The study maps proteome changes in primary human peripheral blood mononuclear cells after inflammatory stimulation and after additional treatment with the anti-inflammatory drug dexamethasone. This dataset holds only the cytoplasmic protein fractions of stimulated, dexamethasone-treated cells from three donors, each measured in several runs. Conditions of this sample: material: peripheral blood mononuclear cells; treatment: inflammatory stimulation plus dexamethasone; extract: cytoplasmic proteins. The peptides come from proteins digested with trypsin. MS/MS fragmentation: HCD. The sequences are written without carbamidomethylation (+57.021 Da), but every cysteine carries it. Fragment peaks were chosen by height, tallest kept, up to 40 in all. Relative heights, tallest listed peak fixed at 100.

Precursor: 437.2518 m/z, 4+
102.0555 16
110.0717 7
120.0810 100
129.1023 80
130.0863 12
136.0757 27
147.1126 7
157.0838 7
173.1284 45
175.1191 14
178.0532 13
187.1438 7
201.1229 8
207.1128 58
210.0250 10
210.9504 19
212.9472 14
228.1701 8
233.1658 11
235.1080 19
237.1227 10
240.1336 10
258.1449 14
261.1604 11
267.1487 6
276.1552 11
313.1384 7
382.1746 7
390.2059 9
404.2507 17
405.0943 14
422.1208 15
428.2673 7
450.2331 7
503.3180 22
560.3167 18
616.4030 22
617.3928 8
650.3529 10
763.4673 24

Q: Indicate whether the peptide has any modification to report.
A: No, none.

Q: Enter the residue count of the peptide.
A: The peptide has 15 residues.

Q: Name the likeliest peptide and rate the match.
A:
1. SLKTYGVSFFLVKEK: firm

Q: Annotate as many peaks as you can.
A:
102.0555: imm E
120.0810: imm F
129.1023: y1-H2O
130.0863: y1-NH3
136.0757: imm Y
147.1126: y1
173.1284: a2
201.1229: b2
207.1128: int(SF-CO)
228.1701: int(VK)
233.1658: int(FL-CO)
235.1080: int(SF)
258.1449: y2-H2O
261.1604: int(FL)
276.1552: y2
382.1746: int(SFF)
404.2507: y3
450.2331: int(KTYG)
503.3180: y4
616.4030: y5
650.3529: b6
763.4673: y6